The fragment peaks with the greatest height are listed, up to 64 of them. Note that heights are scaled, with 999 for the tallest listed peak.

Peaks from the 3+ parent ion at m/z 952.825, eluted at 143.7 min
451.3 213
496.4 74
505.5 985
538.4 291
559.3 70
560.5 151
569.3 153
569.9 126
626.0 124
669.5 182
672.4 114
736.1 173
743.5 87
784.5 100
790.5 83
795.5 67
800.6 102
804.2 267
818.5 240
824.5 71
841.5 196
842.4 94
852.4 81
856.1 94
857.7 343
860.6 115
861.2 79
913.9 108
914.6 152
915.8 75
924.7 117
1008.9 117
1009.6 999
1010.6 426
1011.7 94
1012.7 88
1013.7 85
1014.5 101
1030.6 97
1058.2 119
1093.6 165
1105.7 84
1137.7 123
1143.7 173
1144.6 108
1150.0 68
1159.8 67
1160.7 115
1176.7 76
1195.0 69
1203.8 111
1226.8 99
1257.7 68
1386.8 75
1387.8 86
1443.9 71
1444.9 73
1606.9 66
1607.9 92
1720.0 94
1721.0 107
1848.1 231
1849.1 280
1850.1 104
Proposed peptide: QEGLMIASSLLNEGYLQPAGDMSK[+304.2071] - 0.99
Share of listed intensity explained: 74% | Bond coverage: 17 of 23 | Source protein: Pleckstrin (PLEK, P08567) | Location: 175-198 | Taxon: Homo sapiens
Annotation: 451.3 (y1); 505.5 (y7(2+)); 538.4 (y2); 559.3 (b5); 626.0 (y9(2+)); 669.5 (y3); 672.4 (b6); 736.1 (y11(2+)); 743.5 (b7); 784.5 (y4); 800.6 (y12(2+)); 804.2 (b15(2+)); 824.5 (y5-NH3); 841.5 (y5); 842.4 (y5 M+1); 857.7 (y13(2+)); 860.6 (b16(2+)); 913.9 (y14(2+)); 924.7 (b17(2+)); 1008.9 (b19(2+)); 1009.6 (y7); 1010.6 (y7 M+1); 1014.5 (y16(2+)); 1030.6 (b10); 1093.6 (y18(2+)); 1137.7 (y8); 1143.7 (b11); 1144.6 (b11 M+1); 1150.0 (y19(2+)); 1203.8 (b23(2+)); 1257.7 (b12); 1386.8 (b13); 1443.9 (b14); 1444.9 (b14 M+1); 1606.9 (b15); 1720.0 (b16); 1721.0 (b16 M+1); 1848.1 (b17); 1849.1 (b17 M+1)

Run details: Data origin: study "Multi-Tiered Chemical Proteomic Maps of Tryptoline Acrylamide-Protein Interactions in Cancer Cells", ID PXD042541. Material from Homo sapiens was analysed. Experimental condition: strain: Ramos; material: cells. The digest was prepared with trypsin. The fragments were produced by CID. Fragments were measured at unit resolution, so match them within 0.5 m/z.